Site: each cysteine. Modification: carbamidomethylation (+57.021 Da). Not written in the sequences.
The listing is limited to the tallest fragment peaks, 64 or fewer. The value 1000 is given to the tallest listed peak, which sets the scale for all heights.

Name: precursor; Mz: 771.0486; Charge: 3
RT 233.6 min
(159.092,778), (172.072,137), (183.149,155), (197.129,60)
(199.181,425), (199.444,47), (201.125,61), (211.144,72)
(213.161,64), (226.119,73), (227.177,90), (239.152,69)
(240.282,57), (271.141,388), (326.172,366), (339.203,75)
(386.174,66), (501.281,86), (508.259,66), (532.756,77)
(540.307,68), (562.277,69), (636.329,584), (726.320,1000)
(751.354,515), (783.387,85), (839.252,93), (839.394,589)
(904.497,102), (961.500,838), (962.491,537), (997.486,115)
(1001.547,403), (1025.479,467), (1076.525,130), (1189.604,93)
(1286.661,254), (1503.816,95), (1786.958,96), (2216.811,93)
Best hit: NRDGPADIWPLDPLN(+0.98)GAWFR
Probability: 99%
Alternative assignments: none
Calculated monoisotopic mass: 2310.1182 Da; Error: +2.5 ppm; Bond coverage: 10 of 19; Protein match: N-acylethanolamine-hydrolyzing acid amidase (NAAA, Q02083); Location: 264-283; Precursor neutral mass: 2310.124 Da
Marked peaks: 159.092 -> immonium W, 183.149 -> internal-PL-CO, 211.144 -> internal-PL, 226.119 -> internal-GPA, 326.172 -> internal-PLD, 386.174 -> b3, 508.259 -> y3, 562.277 -> y4-NH3, 636.329 -> y5, 726.320 -> b7, 751.354 -> y6, 839.394 -> b8, 961.500 -> y8, 997.486 -> a9, 1025.479 -> b9, 1076.525 -> y9, 1189.604 -> y10, 1286.661 -> y11

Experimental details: Species sampled: Homo sapiens. Conditions of this sample: material: colon mucosa biopsy (sigmoid); clinical group: healthy control; method: nanoLC C18, Q Exactive Plus, positive DDA, label-free. Proteolysis was carried out with trypsin. The experiment used HCD for fragmentation.